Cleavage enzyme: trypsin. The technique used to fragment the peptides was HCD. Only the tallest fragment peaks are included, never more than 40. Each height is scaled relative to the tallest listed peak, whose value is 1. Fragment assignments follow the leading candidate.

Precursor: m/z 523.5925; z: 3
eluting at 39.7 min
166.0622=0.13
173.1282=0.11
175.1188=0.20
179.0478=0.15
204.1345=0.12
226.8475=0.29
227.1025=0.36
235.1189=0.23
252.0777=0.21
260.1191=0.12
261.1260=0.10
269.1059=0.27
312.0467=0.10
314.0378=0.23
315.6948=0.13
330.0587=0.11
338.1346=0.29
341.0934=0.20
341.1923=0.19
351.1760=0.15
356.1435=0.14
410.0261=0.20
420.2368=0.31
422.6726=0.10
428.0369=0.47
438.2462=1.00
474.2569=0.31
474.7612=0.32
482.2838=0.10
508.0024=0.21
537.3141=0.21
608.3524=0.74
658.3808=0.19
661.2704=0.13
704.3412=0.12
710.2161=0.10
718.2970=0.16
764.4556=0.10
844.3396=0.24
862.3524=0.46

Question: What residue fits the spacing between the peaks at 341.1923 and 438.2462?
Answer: gap=97.0539; residue=proline (P); residue mass=97.0528

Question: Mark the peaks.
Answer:
204.1345: y2 +GK
341.1923: y3 +H
438.2462: y4 +P
537.3141: y5 +V
608.3524: y6 +A
269.1059: b2 +MH
356.1435: b3 +S
661.2704: b6 +TGF
718.2970: b7 +G
862.3524: b9 +SG
420.2368: y4-H2O
844.3396: b9-H2O
422.6726: b9-H2O 2+
235.1189: int PH

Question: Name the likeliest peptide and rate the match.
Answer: MHSTGFGSGVAVPHGK
Reliability: 99%
Alternative assignments: -